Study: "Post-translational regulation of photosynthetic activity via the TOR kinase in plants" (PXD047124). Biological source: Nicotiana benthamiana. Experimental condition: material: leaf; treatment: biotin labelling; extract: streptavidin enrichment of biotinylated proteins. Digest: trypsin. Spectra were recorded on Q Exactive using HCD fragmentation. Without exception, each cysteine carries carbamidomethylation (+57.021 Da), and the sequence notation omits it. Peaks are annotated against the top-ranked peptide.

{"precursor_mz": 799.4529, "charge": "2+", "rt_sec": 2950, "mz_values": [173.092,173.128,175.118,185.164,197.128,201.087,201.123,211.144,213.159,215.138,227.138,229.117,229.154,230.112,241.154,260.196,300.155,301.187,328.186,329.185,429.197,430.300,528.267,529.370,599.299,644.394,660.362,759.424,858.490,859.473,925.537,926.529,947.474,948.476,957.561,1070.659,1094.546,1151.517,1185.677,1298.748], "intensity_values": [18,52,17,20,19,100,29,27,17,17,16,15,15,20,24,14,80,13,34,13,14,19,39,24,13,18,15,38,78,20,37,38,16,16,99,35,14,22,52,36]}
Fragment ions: 260.196 [y2 +LK] | 430.300 [y4 +GL] | 529.370 [y5 +V] | 644.394 [y6 +D] | 759.424 [y7 +D] | 858.490 [y8 +V] | 957.561 [y9 +V] | 1070.659 [y10 +I] | 1185.677 [y11 +D] | 1298.748 [y12 +L] | 201.087 [b2 +AE] | 300.155 [b3 +V] | 528.267 [b5 +LD] | 173.092 [a2] | 185.164 [int(VL-CO)] | 201.123 [int(EV-CO)] | 213.159 [int(VL)] | 229.117 [int(EV)] | 328.186 [int(VLD)] | 429.197 [int(VVDD)]
Matches:
* AEVLDIVVDDVGLLK (0.99)
Molecular formula: C72H124N16O24
Matched intensity: 65%
Bonds covered: 11 of 14
Measured neutral mass: 1596.891 Da
Order not fixed by the main ion series: A1-E2, G12-L13, L14-K15